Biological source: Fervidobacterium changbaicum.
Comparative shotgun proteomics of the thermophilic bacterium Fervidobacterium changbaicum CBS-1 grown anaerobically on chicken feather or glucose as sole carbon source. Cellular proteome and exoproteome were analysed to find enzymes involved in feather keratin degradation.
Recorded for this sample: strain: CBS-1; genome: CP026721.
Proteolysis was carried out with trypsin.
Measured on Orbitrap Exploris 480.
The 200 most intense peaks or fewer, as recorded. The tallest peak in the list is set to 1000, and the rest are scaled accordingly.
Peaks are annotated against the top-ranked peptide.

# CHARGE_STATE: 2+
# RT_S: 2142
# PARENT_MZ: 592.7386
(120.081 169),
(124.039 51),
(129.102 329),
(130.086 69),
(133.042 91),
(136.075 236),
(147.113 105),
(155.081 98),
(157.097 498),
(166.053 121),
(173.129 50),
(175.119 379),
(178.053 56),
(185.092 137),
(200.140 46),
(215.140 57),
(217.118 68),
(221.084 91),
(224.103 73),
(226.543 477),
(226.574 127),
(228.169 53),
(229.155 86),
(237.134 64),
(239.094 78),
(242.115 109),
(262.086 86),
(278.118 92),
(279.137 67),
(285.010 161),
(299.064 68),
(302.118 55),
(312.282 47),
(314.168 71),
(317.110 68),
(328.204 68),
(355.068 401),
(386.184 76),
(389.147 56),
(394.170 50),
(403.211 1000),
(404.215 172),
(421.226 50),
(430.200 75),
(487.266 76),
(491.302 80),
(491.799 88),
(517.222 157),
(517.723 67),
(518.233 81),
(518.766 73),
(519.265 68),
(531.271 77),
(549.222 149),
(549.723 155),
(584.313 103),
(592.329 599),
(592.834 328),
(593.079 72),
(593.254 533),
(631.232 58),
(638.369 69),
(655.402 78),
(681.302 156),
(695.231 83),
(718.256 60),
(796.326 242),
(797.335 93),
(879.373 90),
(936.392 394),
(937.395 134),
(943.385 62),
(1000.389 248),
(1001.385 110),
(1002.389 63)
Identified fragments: 175.119 [y1]; 403.211 [y3]; 518.233 [y4]; 681.302 [y5]; 796.326 [y6]; 1000.389 [y8]; 549.222 [y9++]; 185.092 [b2]; 242.115 [b3]; 389.147 [b4]; 386.184 [y3-NH3]; 517.222 [y9-CH4SO++]; 224.103 [b3-H2O]; 157.097 [a2]; 302.118 [internal PGM(ox)]; 695.231 [internal PGM(ox)DYD]; 136.075 [immonium Y]; 404.215 [y3 13C]; 517.723 [y9-CH4SO++ 13C]; 549.723 [y9++ 13C]; 797.335 [y6 13C]; 1001.385 [y8 13C]; 1002.389 [y8 13C2]
Possible sequences:
- SPGM(ox)DYDPMR: 0.99
Molecular formula: C48H73N13O18S2; Matched intensity: 40%; Backbone bonds with an ion: 8 of 9; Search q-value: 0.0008; Observed mass: 1183.463 Da; Termini: one end was not made by the enzyme; Order taken from the database: P8-M9